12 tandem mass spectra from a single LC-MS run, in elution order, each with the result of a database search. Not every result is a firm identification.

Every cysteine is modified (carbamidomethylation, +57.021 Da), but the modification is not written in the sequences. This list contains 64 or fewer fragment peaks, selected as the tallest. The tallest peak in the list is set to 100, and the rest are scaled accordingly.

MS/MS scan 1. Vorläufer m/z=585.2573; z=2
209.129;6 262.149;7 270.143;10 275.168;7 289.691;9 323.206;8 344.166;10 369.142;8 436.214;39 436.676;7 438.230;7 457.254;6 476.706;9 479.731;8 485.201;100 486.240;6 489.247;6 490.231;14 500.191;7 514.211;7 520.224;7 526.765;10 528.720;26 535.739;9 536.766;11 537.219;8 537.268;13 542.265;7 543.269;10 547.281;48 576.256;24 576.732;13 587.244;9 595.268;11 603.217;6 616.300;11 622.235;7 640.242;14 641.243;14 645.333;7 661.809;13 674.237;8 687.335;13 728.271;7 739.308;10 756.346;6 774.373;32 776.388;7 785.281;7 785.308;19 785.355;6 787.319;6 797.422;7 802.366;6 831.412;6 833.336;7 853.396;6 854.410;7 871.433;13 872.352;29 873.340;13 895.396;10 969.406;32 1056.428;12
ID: LSPSAS[+79.9663]PTSSR
Confidence: very strong, 99%
Chemical formula: C44H77N14O21P
Explained intensity: 51%
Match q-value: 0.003
Identified fragments:
262.149 y2
436.214 y9-H3PO4(2+)
436.676 y8(2+)
438.230 b5-H2O
479.731 y10-H3PO4(2+)
485.201 y9(2+)
528.720 y10(2+)
547.281 y5
576.256 precursor-H2O(2+)
616.300 y6-H3PO4
687.335 y7-H3PO4
774.373 y8-H3PO4
785.308 y7
871.433 y9-H3PO4
872.352 y8
969.406 y9
1056.428 y10

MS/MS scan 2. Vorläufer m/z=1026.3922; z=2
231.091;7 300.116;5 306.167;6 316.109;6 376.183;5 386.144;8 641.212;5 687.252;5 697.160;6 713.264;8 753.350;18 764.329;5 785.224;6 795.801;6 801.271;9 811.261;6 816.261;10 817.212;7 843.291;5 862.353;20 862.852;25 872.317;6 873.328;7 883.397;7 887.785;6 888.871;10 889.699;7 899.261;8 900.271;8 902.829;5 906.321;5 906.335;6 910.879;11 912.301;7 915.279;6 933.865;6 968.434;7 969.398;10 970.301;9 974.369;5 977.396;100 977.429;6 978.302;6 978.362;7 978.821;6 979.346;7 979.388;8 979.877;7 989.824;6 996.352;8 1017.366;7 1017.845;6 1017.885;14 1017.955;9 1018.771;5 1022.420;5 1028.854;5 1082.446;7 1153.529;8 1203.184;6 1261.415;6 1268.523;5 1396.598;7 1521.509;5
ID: SPEGPREEEAAGGEEES[+79.9663]PD
Confidence: strong, 90%
Chemical formula: C78H119N22O41P
Explained intensity: 45%
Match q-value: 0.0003
Identified fragments:
300.116 y3-H3PO4
687.252 y6-H3PO4
753.350 b7
785.224 y6
862.353 b17-H3PO4(2+)
862.852 b17-H3PO4(2+) iso1
872.317 y9-H3PO4
873.328 y9-H3PO4 iso1
899.261 y8
900.271 y8 iso1
902.829 b17-NH3(2+)
910.879 b18-H3PO4(2+)
970.301 y9
974.369 y18-NH3(2+)
977.396 precursor-H3PO4(2+)
1017.885 precursor-NH3(2+)
1396.598 b14

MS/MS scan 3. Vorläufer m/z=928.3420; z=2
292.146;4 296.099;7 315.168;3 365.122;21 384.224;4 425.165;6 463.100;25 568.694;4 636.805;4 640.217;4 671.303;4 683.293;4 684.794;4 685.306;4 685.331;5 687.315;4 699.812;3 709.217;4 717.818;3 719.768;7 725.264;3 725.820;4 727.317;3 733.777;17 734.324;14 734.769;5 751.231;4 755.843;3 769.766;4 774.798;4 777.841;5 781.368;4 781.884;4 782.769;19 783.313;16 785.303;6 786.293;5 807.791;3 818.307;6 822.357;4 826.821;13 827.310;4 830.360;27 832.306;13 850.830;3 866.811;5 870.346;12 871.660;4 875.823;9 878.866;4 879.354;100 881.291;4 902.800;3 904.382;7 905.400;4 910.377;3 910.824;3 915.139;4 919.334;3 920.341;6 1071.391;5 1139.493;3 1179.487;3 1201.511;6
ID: S[+79.9663]KS[+79.9663]PPKS[+79.9663]PEEEGAVSS
Confidence: moderate, 70%
Identified fragments:
292.146 y3
296.099 b2
315.168 int. GAVS
365.122 b3-H3PO4
463.100 b3
687.315 b6-H3PO4
733.777 b13-H3PO4(2+)
782.769 b13(2+)
783.313 b14-H3PO4(2+)
785.303 b6
826.821 b15-H3PO4(2+)
832.306 b14(2+)
866.811 b15-H2O(2+)
875.823 b15(2+)
879.354 precursor-H3PO4(2+)
904.382 y9
919.334 precursor-H2O(2+)
1071.391 y10

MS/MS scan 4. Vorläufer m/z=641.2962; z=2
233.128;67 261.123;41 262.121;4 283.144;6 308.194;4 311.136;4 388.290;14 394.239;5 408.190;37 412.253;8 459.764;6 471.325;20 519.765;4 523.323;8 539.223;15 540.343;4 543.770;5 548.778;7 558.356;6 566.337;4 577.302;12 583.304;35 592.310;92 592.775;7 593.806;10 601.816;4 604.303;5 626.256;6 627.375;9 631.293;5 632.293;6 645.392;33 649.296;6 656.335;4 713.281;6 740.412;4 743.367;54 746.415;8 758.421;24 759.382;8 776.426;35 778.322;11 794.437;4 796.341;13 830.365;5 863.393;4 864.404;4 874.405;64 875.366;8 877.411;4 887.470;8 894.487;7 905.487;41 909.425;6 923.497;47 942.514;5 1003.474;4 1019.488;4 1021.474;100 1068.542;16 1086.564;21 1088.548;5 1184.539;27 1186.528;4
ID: PYFMSST[+79.9663]LKK
Confidence: strong, 95%
Chemical formula: C56H89N12O18PS
Explained intensity: 65%
Identified fragments:
233.128 a2
261.123 b2
283.144 int. YF-CO
311.136 int. YF
388.290 y3
408.190 b3
471.325 y4-H3PO4
558.356 y5-H3PO4
592.310 precursor-H3PO4(2+)
592.775 y9(2+)
626.256 b5
632.293 precursor-H2O(2+)
645.392 y6-H3PO4
656.335 y5
743.367 y6
776.426 y7-H3PO4
874.405 y7
923.497 y8-H3PO4
1021.474 y8
1086.564 y9-H3PO4
1184.539 y9

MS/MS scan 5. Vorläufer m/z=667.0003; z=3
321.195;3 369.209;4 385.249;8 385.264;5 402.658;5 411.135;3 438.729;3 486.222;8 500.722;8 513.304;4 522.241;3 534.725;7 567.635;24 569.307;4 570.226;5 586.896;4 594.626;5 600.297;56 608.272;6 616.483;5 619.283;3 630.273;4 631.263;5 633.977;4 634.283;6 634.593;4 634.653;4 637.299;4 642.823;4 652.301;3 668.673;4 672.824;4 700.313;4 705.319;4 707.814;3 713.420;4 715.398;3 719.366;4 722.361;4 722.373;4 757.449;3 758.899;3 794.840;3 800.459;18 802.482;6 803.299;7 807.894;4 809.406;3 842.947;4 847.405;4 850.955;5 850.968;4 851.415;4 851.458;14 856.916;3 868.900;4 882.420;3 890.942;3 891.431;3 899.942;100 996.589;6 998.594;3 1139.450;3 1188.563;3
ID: TVPSSVHQS[+79.9663]PVSSLQPIR
Confidence: moderate, 70%
Identified fragments:
385.249 y3
600.297 y16(3+)
713.420 y6
715.398 y13-H3PO4(2+)
758.899 b15-H3PO4(2+)
800.459 y7
807.894 b15(2+)
847.405 b16-H2O(2+)
850.955 y16-H3PO4(2+)
851.415 y15(2+)
890.942 y16-H2O(2+)
891.431 y16-NH3(2+)
899.942 y16(2+)
996.589 y9

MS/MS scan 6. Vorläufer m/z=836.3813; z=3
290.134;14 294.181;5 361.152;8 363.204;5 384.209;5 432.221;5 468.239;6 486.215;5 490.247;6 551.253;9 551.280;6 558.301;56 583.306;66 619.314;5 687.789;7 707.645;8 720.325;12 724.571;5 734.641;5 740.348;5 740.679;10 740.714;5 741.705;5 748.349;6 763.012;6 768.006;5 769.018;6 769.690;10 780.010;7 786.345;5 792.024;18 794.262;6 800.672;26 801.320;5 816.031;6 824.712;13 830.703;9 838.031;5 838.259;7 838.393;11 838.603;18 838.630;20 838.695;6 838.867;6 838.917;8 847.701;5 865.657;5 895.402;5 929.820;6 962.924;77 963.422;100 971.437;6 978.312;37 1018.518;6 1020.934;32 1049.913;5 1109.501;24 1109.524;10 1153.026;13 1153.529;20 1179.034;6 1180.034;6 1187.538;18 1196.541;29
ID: NSQKHSPTSEPT[+79.9663]PPGDALPPVSSP
Confidence: very weak, 35%
Lower-ranked matches: NSQKHS[+79.9663]PTSEPTPPGDALPPVSSP - very weak, 30%; NSQKHSPTS[+79.9663]EPTPPGDALPPVSSP - very weak, 10%
Identified fragments, assuming the first:
290.134 y3
294.181 int. PPV
468.239 y5-H2O
551.280 int. PPGDAL
583.306 y6
687.789 b12(2+)
830.703 precursor-NH3(3+)
962.924 b18(2+)
963.422 b18(2+) iso1
1018.518 y11-H2O
1109.501 b21(2+)
1153.026 b22(2+)
1153.529 y22(2+)
1187.538 b23-H2O(2+)
1196.541 b23(2+)

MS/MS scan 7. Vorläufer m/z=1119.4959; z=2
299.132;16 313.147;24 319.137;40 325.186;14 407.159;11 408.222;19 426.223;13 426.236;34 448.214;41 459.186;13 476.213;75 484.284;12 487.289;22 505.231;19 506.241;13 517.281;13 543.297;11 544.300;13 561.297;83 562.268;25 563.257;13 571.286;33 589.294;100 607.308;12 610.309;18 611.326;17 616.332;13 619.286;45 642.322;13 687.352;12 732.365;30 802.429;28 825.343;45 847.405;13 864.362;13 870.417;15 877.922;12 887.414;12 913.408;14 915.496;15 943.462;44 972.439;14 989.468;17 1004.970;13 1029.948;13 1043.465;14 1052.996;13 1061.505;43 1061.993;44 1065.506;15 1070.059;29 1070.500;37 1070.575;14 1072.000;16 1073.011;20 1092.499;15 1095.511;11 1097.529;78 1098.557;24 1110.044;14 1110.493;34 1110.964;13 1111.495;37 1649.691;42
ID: LPNTYPNSSS[+79.9663]PGPGGLGGSVHY
Confidence: moderate, 75%
Lower-ranked matches: LPNTYPNSS[+79.9663]SPGPGGLGGSVHY - very weak, 20%
Identified fragments, assuming the first:
299.132 int. PNS
313.147 int. PNT
319.137 y2
325.186 b3
408.222 b4-H2O
426.236 b4
476.213 int. PNTY
505.231 y4
562.268 y5
571.286 b5-H2O
589.294 b5
619.286 y6
732.365 y7
825.343 y17(2+)
870.417 b8-NH3
887.414 b8
943.462 y10
1043.465 b10-H3PO4
1070.500 precursor-H3PO4(2+)
1097.529 y12
1110.493 precursor-H2O(2+)
1110.964 precursor-NH3(2+)
1649.691 y17

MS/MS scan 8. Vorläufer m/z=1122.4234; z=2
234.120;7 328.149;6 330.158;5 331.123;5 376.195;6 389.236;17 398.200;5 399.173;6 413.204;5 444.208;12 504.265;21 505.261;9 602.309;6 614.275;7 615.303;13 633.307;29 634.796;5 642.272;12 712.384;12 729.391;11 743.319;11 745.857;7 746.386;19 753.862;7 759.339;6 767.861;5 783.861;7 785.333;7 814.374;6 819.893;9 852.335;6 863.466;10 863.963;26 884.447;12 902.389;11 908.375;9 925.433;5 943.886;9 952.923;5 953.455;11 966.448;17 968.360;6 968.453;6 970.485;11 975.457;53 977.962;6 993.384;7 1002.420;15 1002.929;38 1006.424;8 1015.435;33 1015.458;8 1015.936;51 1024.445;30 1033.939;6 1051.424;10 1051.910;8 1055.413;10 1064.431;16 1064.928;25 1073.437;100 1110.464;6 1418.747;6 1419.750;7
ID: GSDALS[+79.9663]ETS[+79.9663]S[+79.9663]VSHIEDLEK
Confidence: weak, 40%
Lower-ranked matches: GSDALSET[+79.9663]S[+79.9663]S[+79.9663]VSHIEDLEK - very weak, 35%
Identified fragments, assuming the first:
331.123 b4
389.236 y3
444.208 b5
504.265 y4
633.307 y5
642.272 b7-H3PO4
743.319 b8-H3PO4
746.386 y6
908.375 y15-H3PO4(2+)
943.886 y16-H3PO4(2+)
953.455 y8-NH3
970.485 y8
1073.437 precursor-H3PO4(2+)

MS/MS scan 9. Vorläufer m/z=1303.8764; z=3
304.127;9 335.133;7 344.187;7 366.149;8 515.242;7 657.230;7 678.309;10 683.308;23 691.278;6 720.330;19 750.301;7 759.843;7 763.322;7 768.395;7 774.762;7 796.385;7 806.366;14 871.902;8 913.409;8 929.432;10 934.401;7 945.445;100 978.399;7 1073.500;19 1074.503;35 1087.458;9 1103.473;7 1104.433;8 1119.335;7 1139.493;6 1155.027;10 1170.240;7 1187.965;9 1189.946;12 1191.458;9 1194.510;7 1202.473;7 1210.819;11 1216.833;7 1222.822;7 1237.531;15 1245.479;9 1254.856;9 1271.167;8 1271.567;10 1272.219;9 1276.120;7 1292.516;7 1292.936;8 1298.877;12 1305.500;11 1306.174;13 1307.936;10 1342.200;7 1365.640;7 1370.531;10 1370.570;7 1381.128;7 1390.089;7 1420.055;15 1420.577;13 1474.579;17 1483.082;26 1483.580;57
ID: YGTELNQGDMKPPSYDS[+79.9663]DEGNETEVQPQQNSQLM
Confidence: very weak, 35%
Lower-ranked matches: YGTELNQGDMKPPSY[+79.9663]DSDEGNETEVQPQQNSQLM - very weak, 30%; YGTELNQGDMKPPS[+79.9663]YDSDEGNETEVQPQQNSQLM - very weak, 10%; YGTELNQGDMKPPSYDSDEGNET[+79.9663]EVQPQQNSQLM - very weak, 10%
Identified fragments, assuming the first:
304.127 b3-H2O
678.309 b6
683.308 int. PQQNSQ
720.330 y6
759.843 b14(2+)
806.366 b7
945.445 y8
978.399 b9
1073.500 y9
1104.433 b19(2+)
1189.946 b21(2+)
1237.531 b11
1245.479 b22-H2O(2+)
1474.579 b26-NH3(2+)
1483.082 b26(2+)
1483.580 b26(2+) iso1

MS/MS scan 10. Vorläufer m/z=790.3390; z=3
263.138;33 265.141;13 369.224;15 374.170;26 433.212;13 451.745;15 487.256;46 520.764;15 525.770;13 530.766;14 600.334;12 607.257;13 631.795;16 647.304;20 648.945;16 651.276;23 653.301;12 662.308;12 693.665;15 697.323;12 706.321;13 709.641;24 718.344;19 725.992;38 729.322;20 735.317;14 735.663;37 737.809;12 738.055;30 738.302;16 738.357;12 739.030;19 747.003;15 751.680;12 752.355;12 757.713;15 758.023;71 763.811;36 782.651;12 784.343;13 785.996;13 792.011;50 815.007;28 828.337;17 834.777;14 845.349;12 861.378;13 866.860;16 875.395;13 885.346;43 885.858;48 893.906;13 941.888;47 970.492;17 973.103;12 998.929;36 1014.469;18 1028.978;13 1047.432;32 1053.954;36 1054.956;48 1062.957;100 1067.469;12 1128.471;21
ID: LMELLNEKSPS[+79.9663]SQETHDSPF
Confidence: weak, 40%
Lower-ranked matches: LMELLNEKS[+79.9663]PSSQETHDSPF - very weak, 25%; LMELLNEKSPSS[+79.9663]QETHDSPF - very weak, 5%; LMELLNEKSPSSQET[+79.9663]HDSPF - very weak, 5%
Identified fragments, assuming the first:
263.138 y2
374.170 b3
487.256 b4
520.764 b9-H2O(2+)
600.334 b5
607.257 y11-H3PO4(2+)
653.301 b11-NH3(2+)
763.811 y13(2+)
784.343 precursor-H2O(3+)
828.337 y14(2+)
875.395 b15-H2O(2+)
885.346 y15(2+)
941.888 y16(2+)
1047.432 y9
1053.954 b18(2+)
1062.957 y18(2+)
1128.471 y19(2+)

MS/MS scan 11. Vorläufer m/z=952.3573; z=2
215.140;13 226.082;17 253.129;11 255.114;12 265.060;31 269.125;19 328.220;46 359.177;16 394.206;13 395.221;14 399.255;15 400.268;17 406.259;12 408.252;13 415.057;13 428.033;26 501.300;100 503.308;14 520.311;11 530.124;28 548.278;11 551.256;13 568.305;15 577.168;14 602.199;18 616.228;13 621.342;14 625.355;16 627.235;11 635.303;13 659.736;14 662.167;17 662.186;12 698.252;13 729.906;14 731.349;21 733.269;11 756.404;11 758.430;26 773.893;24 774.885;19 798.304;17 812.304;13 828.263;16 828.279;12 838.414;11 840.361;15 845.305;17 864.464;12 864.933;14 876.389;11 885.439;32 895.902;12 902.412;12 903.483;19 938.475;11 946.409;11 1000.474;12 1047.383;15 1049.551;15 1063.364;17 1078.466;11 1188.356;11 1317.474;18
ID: TLLAPEMEDNEMSCS[+79.9663]P
Confidence: moderate, 80%
Lower-ranked matches: TLLAPEMEDNEMS[+79.9663]CSP - very weak, 20%
Identified fragments, assuming the first:
215.140 b2
265.060 y2-H2O
328.220 b3
399.255 b4
530.124 y4
625.355 b6
756.404 b7
885.439 b8
1000.474 b9

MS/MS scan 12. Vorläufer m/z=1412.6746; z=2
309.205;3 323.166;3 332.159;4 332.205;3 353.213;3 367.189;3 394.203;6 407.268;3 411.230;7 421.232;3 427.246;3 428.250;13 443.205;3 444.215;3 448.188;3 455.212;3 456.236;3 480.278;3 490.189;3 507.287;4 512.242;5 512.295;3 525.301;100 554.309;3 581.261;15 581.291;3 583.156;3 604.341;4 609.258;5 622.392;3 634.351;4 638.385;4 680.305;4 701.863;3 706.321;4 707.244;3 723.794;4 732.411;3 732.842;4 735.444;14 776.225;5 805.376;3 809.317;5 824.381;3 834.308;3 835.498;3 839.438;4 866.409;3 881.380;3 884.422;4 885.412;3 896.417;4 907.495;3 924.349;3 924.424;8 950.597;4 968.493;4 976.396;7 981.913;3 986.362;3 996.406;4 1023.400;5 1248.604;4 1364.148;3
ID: ERPES[+79.9663]PM[+15.9949]VPSEQVVEEAVPLPPQAL
Confidence: moderate, 80%
Lower-ranked matches: ERPESPM[+15.9949]VPS[+79.9663]EQVVEEAVPLPPQAL - very weak, 10%
Identified fragments, assuming the first:
428.250 y4
512.242 b4
525.301 y5
581.261 b5-H3PO4
604.341 int. PLPPQA
638.385 y6
732.842 b13-H3PO4(2+)
735.444 y7
924.424 b8-H3PO4

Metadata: The sample under study is from Homo sapiens. Proteolysis: trypsin. The spectra were recorded on autoflex.